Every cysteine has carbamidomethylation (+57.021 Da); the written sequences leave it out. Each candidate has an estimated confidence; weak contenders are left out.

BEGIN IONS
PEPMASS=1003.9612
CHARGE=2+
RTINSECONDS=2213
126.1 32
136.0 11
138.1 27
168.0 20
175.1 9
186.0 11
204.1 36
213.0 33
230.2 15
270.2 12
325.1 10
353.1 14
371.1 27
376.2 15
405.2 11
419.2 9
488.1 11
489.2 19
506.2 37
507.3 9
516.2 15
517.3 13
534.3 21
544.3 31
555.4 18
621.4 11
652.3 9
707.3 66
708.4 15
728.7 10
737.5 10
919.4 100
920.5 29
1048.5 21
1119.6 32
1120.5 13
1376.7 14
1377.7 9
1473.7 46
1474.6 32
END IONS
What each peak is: 175.1 is y1+ +R, 544.3 is y5+, 707.3 is y6+ +Y, 919.4 is y8+ +PD, 1048.5 is y9+ +E, 1119.6 is y10+ +A, 1376.7 is y13+ +GSL, 1473.7 is y14+ +P, 737.5 is y14++, 371.1 is b4+, 534.3 is b5+ +Y, 353.1 is b4-H2O+, 516.2 is b5-H2O+, 506.2 is a5+, 136.0 is Imm-Y, 708.4 is y6+ isotope, 920.5 is y8+ isotope, 1120.5 is y10+ isotope, 1377.7 is y13+ isotope, 1474.6 is y14+ isotope
Best match: TGPDYPGSLAEPDYPGSQR
Confidence: 99%
Could also be: none found
Mods: none
Calculated monoisotopic mass: 2005.9017 Da
Precursor mass error: +3.0 ppm
Backbone bonds with an ion: 9 of 18
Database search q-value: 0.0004
Neutral mass: 2005.908 Da
Residues whose order the peaks leave open: T1-D4, G7-L9, P12-D13, P15-Q18

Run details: Source species: Sus scrofa domesticus. Digestion: trypsin. The instrument in this experiment was Orbitrap Fusion; ions were fragmented by HCD. The fragment scans are low resolution (about ±0.5 m/z).